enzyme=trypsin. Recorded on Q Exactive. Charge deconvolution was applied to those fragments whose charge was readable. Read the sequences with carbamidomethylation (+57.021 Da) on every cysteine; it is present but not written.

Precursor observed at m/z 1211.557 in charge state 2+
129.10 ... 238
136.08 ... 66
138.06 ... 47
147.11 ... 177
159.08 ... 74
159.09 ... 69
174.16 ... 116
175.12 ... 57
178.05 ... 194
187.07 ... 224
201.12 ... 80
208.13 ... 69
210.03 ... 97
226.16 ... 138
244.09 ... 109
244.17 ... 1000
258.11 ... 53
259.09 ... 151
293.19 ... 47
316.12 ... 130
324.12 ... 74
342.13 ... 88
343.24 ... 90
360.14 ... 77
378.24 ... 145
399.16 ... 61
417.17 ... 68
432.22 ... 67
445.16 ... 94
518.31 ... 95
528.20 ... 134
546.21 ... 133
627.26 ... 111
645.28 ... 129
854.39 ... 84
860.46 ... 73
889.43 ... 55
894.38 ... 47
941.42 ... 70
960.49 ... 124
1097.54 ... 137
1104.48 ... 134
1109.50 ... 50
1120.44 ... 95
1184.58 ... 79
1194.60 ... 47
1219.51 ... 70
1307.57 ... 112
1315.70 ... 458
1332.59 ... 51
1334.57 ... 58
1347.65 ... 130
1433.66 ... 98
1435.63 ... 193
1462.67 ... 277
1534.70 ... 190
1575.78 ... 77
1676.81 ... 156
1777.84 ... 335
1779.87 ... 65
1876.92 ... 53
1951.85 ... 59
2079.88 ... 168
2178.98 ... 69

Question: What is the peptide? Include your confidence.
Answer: {"GEEETVTTLDYSHCSLEQVPK": "secure"}

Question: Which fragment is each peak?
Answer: 129.10 y1-H2O, 136.08 imm Y, 147.11 y1, 159.08 a2, 187.07 b2, 201.12 internal TV, 226.16 y2-H2O, 244.17 y2, 258.11 internal EQ, 259.09 internal EE, 316.12 b3, 342.13 internal EET-H2O, 343.24 y3, 360.14 internal EET, 417.17 a4, 445.16 b4, 528.20 b5-H2O, 546.21 b5, 627.26 b6-H2O, 645.28 b6, 889.43 y15^2, 960.49 y8, 1097.54 y9, 1184.58 y10, 1307.57 b12-H2O, 1347.65 y11, 1462.67 y12, 1575.78 y13, 1676.81 y14, 1777.84 y15, 1876.92 y16, 1951.85 b17, 2079.88 b18, 2178.98 b19